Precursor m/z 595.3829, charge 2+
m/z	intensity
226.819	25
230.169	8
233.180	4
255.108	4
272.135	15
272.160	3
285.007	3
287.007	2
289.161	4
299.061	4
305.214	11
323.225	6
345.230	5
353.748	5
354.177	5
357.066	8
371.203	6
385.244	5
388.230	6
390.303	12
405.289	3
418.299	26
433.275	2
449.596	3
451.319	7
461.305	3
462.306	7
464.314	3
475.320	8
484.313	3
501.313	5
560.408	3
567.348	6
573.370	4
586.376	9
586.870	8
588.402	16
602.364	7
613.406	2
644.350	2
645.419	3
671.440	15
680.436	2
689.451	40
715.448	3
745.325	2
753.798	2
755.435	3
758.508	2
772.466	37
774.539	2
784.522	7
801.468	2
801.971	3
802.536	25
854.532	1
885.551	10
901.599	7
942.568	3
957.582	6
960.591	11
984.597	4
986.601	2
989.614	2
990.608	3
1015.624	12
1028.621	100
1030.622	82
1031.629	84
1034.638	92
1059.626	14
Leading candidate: [+304.2071]-IGLTIVNR (confidence 99%)
Modified residues: a TMTpro tag on the N-terminus
Elemental formula: C47[13C]7H97N13[15N]2O14
Mass error: -0.2 ppm
Explained intensity: 33%
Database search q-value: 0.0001
Protein's organism: Bdellovibrio bacteriovorus
Precursor neutral mass: 1188.751 Da
Order not shown by the fragments: N7-R8
Assignments:
y2-NH3: 272.135
int(GLT): 272.160
y2: 289.161
cleaved tag: 305.214
y3-NH3: 371.203
int(GLTI): 385.244
y3: 388.230
a1: 390.303
b1: 418.299
b2: 475.320
y4: 501.313
a3: 560.408
precursor-H2O 2+: 586.376
precursor-NH3 2+: 586.870
b3: 588.402
y5: 602.364
b4-H2O: 671.440
b4: 689.451
y6: 715.448
y7-NH3: 755.435
y7: 772.466
a5: 774.539
b5-H2O: 784.522
b5: 802.536
b6: 901.599

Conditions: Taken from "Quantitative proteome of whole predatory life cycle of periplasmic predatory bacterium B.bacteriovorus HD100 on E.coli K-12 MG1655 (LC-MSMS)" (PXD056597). Species of origin: Bdellovibrio bacteriovorus HD100. Conditions of this sample: strain: HD100 and K-12 MG1655; material: cell pellet; genotype: wild type; medium: Ca/HEPES buffer. Digestion enzyme: trypsin. Mass spectrometer used: Orbitrap Fusion Lumos.